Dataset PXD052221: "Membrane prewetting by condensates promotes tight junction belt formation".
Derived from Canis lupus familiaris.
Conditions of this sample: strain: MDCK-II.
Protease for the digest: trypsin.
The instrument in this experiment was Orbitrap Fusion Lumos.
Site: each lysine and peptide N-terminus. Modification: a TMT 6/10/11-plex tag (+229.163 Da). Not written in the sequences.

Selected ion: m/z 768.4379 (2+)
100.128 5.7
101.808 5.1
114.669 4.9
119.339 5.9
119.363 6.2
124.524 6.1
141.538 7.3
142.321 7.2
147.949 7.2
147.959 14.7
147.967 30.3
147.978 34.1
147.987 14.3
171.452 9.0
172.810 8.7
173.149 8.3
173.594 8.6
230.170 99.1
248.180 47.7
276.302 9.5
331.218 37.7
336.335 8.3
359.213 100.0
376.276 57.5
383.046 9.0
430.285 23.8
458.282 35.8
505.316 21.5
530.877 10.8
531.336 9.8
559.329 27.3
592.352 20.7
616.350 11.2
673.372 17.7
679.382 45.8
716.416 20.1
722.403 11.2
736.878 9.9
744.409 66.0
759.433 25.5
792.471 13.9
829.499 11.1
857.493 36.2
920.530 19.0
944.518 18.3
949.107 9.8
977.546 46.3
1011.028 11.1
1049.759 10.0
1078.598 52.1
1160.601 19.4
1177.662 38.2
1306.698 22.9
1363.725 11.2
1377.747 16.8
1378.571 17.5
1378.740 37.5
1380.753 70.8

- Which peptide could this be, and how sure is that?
  EVTGGAISSEK
How sure: 99%

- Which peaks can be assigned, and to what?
  376.276 → y1
505.316 → y2
592.352 → y3
679.382 → y4
792.471 → y5
920.530 → y7
977.546 → y8
1078.598 → y9
1177.662 → y10
359.213 → b1
458.282 → b2
559.329 → b3
616.350 → b4
673.372 → b5
744.409 → b6
857.493 → b7
944.518 → b8
1160.601 → b10
331.218 → a1
430.285 → a2
531.336 → a3
716.416 → a6
829.499 → a7
759.433 → p-H2O²⁺
230.170 → tag ion

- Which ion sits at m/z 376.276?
  The peak at m/z 376.276 is assigned to y1, which represents the last residue (K), charge 1+.

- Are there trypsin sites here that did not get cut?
  It has none.